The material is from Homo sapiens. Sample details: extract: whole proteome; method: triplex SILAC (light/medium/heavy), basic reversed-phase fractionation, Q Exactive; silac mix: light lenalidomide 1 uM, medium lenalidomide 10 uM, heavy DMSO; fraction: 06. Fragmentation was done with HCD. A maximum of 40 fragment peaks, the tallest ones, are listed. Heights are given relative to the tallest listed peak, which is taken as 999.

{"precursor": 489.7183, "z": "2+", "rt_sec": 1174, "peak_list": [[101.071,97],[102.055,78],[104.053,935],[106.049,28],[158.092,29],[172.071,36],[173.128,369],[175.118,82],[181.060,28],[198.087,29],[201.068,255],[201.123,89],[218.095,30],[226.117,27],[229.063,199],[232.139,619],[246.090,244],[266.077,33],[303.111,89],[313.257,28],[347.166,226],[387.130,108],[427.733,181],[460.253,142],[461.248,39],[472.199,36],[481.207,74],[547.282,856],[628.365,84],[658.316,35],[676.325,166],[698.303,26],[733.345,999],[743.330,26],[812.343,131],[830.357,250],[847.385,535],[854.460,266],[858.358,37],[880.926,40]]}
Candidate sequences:
1. MNGESLDGR [99%]
PTMs: none
Chemical formula: C37H63N13O16S
Intensity explained: 80%
Backbone bonds with an ion: 8 of 8
Observed mass: 977.422 Da
Fragment ions:
Imm-E: 102.055
Imm-M: 104.053
y1-NH3: 158.092
NG internal: 172.071
SL-CO internal: 173.128
y1: 175.118
SL internal: 201.123
a2: 218.095
b2-NH3: 229.063
y2: 232.139
b2: 246.090
b3: 303.111
y3: 347.166
y4: 460.253
parent-NH3 2+: 481.207
y5: 547.282
y6-H2O: 658.316
y6: 676.325
y7: 733.345
y8-NH3: 830.357
y8: 847.385